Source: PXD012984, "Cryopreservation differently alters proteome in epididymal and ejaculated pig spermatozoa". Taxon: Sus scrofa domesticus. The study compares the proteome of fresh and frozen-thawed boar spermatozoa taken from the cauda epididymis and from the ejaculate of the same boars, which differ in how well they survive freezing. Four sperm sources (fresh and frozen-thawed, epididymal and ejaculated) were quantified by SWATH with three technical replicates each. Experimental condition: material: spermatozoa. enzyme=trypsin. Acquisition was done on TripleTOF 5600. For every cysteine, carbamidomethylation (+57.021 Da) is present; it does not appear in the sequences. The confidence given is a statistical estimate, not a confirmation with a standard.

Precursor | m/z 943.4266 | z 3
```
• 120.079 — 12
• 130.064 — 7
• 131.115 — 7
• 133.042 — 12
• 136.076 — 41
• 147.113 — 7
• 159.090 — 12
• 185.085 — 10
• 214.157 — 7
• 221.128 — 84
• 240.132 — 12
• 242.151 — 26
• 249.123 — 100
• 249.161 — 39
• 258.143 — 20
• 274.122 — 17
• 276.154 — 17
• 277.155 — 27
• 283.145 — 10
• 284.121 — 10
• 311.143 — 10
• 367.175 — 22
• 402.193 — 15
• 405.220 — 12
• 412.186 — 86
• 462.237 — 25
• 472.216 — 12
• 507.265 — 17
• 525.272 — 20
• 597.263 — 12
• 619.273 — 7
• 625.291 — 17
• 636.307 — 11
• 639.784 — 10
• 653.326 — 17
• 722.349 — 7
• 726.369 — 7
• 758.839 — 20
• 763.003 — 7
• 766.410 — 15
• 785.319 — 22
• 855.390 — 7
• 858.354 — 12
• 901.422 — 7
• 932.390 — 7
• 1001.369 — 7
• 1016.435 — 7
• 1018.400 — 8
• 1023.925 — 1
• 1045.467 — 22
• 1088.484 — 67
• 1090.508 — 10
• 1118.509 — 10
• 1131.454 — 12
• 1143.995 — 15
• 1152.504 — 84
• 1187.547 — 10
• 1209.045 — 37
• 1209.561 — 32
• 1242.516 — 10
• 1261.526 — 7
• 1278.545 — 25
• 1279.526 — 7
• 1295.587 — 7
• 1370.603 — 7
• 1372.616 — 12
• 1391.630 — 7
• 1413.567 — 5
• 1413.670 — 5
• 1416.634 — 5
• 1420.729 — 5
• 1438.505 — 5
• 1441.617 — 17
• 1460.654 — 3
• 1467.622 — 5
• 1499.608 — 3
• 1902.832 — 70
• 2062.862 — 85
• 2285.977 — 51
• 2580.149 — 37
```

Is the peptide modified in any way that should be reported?
None to report.

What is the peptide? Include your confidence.
* TFYLQLCPSSDAREDLFCYWEK, probability 0.99

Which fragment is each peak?
y1 at 147.113 | y2 at 276.154 | y3 at 462.237 | y4 at 625.291 | y5 at 785.319 | y6 at 932.390 | y7 at 1045.467 | y11++ at 758.839 | y15 at 1902.832 | y16 at 2062.862 | y17++ at 1088.484 | y18++ at 1152.504 | y19++ at 1209.045 | y20 at 2580.149 | b2 at 249.123 | b3 at 412.186 | b4 at 525.272 | b5 at 653.326 | b6 at 766.410 | y2-H2O at 258.143 | y18-H2O at 2285.977 | y18-NH3++ at 1143.995 | b4-H2O at 507.265 | b5-NH3 at 636.307 | a2 at 221.128 | internal LQ at 242.151 | internal YL-CO at 249.161 | internal LC at 274.122 | internal YL at 277.155 | internal DARE at 472.216 | imm(F) at 120.079 | imm(C(cam)) at 133.042 | imm(Y) at 136.076 | imm(W) at 159.090

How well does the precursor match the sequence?
The m/z calculates to 943.4280, so the error is -1.5 ppm.

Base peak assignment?
The annotation at m/z 249.123 is b2, which stands for the first 2 residues (TF), charge 1+.